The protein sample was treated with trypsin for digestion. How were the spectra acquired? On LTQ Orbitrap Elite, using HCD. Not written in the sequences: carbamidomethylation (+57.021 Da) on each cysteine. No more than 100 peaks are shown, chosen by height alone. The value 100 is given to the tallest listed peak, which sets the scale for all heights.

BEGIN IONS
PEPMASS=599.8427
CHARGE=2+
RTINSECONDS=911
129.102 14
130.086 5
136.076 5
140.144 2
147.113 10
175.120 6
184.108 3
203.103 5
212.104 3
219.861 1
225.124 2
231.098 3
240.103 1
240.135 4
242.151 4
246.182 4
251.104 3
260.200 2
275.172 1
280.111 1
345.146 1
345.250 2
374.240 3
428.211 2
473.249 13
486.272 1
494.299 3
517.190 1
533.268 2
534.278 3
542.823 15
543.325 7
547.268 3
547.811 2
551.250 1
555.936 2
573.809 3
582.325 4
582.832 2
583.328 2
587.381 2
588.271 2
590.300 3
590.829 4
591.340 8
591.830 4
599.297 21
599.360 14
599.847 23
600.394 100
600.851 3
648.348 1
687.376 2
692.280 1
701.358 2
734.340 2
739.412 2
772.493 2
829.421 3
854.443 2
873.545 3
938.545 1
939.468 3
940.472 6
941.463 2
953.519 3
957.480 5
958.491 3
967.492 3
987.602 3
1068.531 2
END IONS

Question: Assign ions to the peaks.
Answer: y1 (147.11), y2 (246.18), y3 (345.25), y5 (587.38), y7 (772.49), y8 (873.55), y9 (987.60), y9++ (494.30), y10++ (542.82), b2 (212.10), b8 (854.44), b9 (953.52), y1-H2O (129.10), y1-NH3 (130.09), a2 (184.11), parent-NH3++ (591.34), parent++ (599.85), y10++ isotope (543.33)

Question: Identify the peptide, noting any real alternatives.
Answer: NPNTGKEIVVK
Match confidence: 0.99
Alternative assignments: none

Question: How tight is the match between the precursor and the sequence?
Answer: The mass error is -0.7 ppm, as the calculated m/z is 599.8431.

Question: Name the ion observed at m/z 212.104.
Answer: The peak at m/z 212.104 comes from b2, that is, the first 2 residues (NP), charge 1+.